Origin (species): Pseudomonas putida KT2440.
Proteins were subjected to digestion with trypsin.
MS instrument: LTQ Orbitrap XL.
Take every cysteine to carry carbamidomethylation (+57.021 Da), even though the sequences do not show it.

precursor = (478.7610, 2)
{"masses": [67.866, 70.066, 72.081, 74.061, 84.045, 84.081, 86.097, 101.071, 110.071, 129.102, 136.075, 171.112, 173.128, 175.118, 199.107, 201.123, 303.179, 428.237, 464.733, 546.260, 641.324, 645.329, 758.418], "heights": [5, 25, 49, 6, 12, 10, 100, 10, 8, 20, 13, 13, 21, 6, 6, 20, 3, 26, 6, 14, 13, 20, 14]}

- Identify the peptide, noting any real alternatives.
  #1 TPLVQDGAR, 0.99

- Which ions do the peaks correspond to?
  70.066 is immonium P, 72.081 is immonium V, 74.061 is a1, 84.045 is immonium Q-NH3, 86.097 is immonium L/I, 101.071 is immonium Q, 171.112 is a2, 175.118 is y1, 199.107 is b2, 303.179 is y3, 428.237 is y8++, 546.260 is y5, 645.329 is y6, 758.418 is y7

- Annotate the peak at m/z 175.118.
  The ion y1 gives the peak at m/z 175.118; it corresponds to the last residue (R), charge 1+.